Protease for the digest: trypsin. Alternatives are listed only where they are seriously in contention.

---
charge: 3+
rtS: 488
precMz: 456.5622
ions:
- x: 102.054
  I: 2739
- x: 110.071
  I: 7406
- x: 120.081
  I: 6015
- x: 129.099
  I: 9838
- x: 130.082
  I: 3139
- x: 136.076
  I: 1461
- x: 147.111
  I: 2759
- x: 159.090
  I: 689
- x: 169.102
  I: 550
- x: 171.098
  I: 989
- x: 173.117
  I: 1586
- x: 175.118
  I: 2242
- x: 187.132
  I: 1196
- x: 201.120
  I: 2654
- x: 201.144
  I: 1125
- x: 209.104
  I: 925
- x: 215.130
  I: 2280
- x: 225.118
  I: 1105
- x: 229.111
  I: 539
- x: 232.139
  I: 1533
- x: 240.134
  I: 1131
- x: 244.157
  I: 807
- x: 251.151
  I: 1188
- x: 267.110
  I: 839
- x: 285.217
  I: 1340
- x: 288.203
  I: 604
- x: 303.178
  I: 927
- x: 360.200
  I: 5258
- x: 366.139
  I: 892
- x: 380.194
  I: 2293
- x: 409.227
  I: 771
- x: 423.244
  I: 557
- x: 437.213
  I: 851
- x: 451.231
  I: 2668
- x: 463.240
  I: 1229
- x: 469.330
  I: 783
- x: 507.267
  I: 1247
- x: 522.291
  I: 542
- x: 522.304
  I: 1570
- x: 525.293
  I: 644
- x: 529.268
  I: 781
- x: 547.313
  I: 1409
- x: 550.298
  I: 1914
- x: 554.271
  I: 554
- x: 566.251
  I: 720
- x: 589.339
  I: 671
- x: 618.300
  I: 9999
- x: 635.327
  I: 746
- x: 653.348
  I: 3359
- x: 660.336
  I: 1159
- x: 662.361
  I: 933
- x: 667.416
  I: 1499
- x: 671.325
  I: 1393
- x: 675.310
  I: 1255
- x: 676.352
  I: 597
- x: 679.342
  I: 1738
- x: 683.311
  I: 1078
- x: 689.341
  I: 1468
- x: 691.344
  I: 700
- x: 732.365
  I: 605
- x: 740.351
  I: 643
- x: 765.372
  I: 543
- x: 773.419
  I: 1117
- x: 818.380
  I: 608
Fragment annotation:
| m/z | ion |
|---|---|
| 175.118 | y1 |
| 232.139 | y2 |
| 303.178 | y3 |
| 360.200 | y4 |
| 507.267 | y5 |
| 618.300 | y6 |
| 689.341 | y7 |
| 818.380 | y8 |
| 380.194 | b3 |
| 451.231 | b4 |
| 550.298 | b5 |
| 679.342 | b6 |
| 554.271 | y11-H2O^2 |
| 732.365 | b7-H2O |
| 522.304 | a5 |
| 209.104 | int(HA) |
| 267.110 | int(EH) |
| 437.213 | int(EHAV) |
| 102.054 | immonium E |
| 110.071 | immonium H |
| 120.081 | immonium F |
Possible peptides:
1. IEHAVEAQ[-17.0265]FGAGR	75%
Neutral mass: 1366.665 Da